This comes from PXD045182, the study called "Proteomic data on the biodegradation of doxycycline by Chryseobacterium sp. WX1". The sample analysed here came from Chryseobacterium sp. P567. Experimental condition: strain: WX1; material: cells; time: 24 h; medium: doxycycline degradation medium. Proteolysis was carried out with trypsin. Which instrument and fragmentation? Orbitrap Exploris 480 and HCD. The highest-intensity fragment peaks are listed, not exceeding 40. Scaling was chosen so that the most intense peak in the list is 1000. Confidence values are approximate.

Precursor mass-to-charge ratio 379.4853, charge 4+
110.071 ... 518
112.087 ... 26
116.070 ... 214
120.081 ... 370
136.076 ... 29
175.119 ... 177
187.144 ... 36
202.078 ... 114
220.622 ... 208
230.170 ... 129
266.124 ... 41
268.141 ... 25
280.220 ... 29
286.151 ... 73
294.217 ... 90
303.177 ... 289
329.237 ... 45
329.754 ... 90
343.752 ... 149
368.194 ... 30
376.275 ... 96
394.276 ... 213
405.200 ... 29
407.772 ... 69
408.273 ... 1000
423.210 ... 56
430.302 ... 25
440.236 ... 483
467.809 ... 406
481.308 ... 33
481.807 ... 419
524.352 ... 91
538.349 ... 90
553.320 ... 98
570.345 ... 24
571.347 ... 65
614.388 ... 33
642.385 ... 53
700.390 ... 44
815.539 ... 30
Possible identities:
#1 [TMT6plex]-K[TMT6plex]VEFIHQR (high, 99%)
Modified residues: a TMT 6/10/11-plex tag on the N-terminus and a TMT 6/10/11-plex tag on K1 | Formula: C64[13C]8H117N17[15N]2O16 | Calculated monoisotopic mass: 1513.9135 Da | Precursor mass error: -0.9 ppm | Cleavages seen: 7 of 7 | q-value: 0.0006 | Precursor neutral mass: 1513.912 Da
Fragment ions:
b_3++: 408.273
H immonium: 110.071
y_3: 440.236
b_4++: 481.807
F immonium: 120.081
y_2: 303.177
y_3++: 220.622
y_1: 175.119
b_2++: 343.752
whole tag: 230.170
y_4: 553.320
b_1++: 294.217
b_5++: 538.349
y_2-NH3: 286.151
y_3-NH3: 423.210
y_5: 700.390
int. HQ: 266.124
b_3: 815.539
R-NH3 immonium: 112.087